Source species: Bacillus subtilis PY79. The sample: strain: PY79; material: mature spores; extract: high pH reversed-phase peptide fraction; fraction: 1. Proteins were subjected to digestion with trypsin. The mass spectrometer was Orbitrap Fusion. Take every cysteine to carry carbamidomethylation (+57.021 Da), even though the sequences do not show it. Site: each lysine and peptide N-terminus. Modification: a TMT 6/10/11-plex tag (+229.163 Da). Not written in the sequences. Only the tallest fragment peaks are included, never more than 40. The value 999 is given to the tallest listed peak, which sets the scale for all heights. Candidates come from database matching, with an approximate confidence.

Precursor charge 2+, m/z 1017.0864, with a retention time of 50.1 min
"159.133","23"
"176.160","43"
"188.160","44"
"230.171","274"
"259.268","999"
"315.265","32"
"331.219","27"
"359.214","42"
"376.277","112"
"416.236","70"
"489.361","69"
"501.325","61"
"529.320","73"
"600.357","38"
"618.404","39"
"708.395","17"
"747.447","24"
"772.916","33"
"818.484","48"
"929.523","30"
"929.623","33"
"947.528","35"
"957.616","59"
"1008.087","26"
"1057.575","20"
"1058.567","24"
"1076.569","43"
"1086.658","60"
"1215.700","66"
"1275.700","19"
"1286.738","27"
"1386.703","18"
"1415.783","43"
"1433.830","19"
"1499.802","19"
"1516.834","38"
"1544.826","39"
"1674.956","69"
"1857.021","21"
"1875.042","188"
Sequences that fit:
#1 EGIAKEEAEELK - 0.99
Modified residues: only the fixed ones; Mass error: -3.8 ppm; Share of listed intensity explained: 50%; Bond coverage: 11 of 11; Source protein: Large ribosomal subunit protein bL12 (rplL, P02394); Species: Bacillus subtilis; Order not fixed by the main ion series: none
Peak annotations: 230.171 tag ion, 376.277 y1, 529.320 b3, 416.236 b2, 489.361 y2, 1215.700 b7, 501.325 a3, 1086.658 b6, 957.616 b5, 818.484 y5, 1076.569 y7, 1415.783 b9, 359.214 b1, 618.404 y3, 1544.826 b10, 1516.834 a10, 600.357 b4, 947.528 y6, 929.623 a5, 772.916 b10(2+), 929.523 y6-H2O, 331.219 a1, 1286.738 b8, 1008.087 parent-H2O(2+), 1058.567 y7-H2O, 747.447 y4, 1433.830 y8, 708.395 b9(2+)